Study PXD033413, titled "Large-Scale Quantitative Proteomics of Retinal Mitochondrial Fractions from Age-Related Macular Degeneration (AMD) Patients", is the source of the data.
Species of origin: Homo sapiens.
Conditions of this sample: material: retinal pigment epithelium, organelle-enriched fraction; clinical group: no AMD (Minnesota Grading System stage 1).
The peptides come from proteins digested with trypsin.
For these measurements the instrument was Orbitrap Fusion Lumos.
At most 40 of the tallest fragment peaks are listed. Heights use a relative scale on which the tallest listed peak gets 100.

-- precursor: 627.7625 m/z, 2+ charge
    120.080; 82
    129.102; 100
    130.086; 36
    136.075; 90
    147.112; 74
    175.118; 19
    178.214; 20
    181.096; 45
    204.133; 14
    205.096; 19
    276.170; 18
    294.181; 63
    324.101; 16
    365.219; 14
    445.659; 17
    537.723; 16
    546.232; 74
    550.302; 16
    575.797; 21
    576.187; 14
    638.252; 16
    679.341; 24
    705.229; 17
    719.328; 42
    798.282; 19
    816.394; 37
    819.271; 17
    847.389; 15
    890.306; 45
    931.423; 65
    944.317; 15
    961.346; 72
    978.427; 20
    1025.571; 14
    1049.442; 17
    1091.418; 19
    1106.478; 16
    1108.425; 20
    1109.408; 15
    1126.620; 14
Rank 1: YC[Carbamidomethyl]DHENAAFK
Reliability: secure, 99%
Theoretical neutral mass: 1253.5135 Da | Precursor error: -2.4 ppm | Intensity explained: 73% | Observed mass: 1253.510 Da | Order not fixed by the main ion series: none
Fragment ions:
y1: 147.112
y2: 294.181
y3: 365.219
y5: 550.302
y6: 679.341
y7: 816.394
y8: 931.423
y9^2: 546.232
b2: 324.101
b4: 576.187
b5: 705.229
b6: 819.271
b7: 890.306
b7^2: 445.659
b8: 961.346
b9: 1108.425
y1-H2O: 129.102
y1-NH3: 130.086
y2-H2O: 276.170
y9-NH3^2: 537.723
b8-NH3: 944.317
imm(F): 120.080
imm(Y): 136.075